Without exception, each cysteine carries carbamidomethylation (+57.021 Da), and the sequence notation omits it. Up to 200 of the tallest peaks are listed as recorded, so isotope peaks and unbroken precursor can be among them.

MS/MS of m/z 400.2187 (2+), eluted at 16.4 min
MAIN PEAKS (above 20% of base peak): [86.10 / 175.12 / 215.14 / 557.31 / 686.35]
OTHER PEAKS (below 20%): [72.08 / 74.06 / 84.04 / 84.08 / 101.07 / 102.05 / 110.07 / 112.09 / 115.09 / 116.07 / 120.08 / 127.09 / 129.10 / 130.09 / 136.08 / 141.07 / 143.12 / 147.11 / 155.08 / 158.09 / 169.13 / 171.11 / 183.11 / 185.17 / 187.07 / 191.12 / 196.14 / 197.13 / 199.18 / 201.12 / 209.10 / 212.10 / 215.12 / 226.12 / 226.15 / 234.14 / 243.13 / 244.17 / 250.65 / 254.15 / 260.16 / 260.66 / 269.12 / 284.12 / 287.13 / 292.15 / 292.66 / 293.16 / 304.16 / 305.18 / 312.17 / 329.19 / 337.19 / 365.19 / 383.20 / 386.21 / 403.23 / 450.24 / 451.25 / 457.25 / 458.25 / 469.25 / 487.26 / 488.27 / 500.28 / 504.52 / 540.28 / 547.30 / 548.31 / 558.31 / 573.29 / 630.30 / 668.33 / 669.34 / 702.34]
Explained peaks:
mz,ion
175.12,y1
304.16,y2
403.23,y3
500.28,y4
250.65,y4++
557.31,y5
686.35,y6
243.13,b2
158.09,y1-NH3
287.13,y2-NH3
540.28,y5-NH3
668.33,y6-H2O
215.14,a2
127.09,GP-CO internal
155.08,GP internal
169.13,PV-CO internal
187.07,EG internal
197.13,PV internal
254.15,GPV internal
284.12,EGP internal
72.08,Imm-V
84.04,Imm-E-H2O
86.10,Imm-L/I
102.05,Imm-E
112.09,Imm-R-NH3
669.34,y6-H2O isotope
Putative peptide: LEGPVER, firm
Chemical formula: C34H58N10O12
Theoretical neutral mass: 798.4236 Da
Precursor mass error: -0.9 ppm
Matched intensity: 66%
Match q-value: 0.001
Order not shown by the fragments: none

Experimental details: Sample from Toxoplasma gondii ME49. The study asks how formin 1 (FRM1) in Toxoplasma gondii is positioned at the parasite apex and regulated during the switch from intracellular replication to motility. Proteins bound to beads, likely co-purifying with FRM1, were identified by mass spectrometry; this revealed a complex with a protein methyltransferase. Experimental condition: strain: ME49; extract: in-gel tryptic digest. Proteins were digested with trypsin. Acquisition was done on Orbitrap Eclipse.